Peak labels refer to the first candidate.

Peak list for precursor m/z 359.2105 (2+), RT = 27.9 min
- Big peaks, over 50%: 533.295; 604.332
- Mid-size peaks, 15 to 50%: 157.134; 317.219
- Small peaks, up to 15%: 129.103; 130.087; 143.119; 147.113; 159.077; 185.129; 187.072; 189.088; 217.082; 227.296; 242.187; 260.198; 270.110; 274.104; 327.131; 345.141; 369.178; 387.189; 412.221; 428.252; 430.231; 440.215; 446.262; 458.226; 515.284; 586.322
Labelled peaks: y1 147.11 | y2 260.20 | y3 317.22 | y4 446.26 | y5 533.30 | y6 604.33 | b2 185.13 | b5 458.23 | y1-H2O 129.10 | y1-NH3 130.09 | y2-H2O 242.19 | y4-H2O 428.25 | y5-H2O 515.28 | y6-H2O 586.32 | b5-H2O 440.22 | a2 157.13 | a5 430.23 | int(AS) 159.08 | int(EG) 187.07 | int(SE-CO) 189.09 | int(SE) 217.08 | int(SEG) 274.10 | int(ASEG) 345.14 | int(SEGL) 387.19
Possible sequences:
- IASEGLK (firm, 98%)
Modifications: none; Chemical formula: C31H56N8O11; Calculated mass: 716.4069 Da; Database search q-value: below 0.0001; Stretches of unproven order: none

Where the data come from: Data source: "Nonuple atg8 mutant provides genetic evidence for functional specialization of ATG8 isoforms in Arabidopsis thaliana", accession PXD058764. The sample analysed here came from Arabidopsis thaliana. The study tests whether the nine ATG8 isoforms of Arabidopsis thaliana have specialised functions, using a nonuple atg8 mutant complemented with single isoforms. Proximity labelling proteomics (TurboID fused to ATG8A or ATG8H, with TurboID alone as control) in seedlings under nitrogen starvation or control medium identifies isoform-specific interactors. Conditions of this sample: strain: Col-0; material: seedlings, 7-day-old; extract: streptavidin pull-down of biotinylated proteins, on-bead trypsin digest. Enzymatic digestion was performed using trypsin. Instrument = Orbitrap Exploris 480; fragmentation = HCD.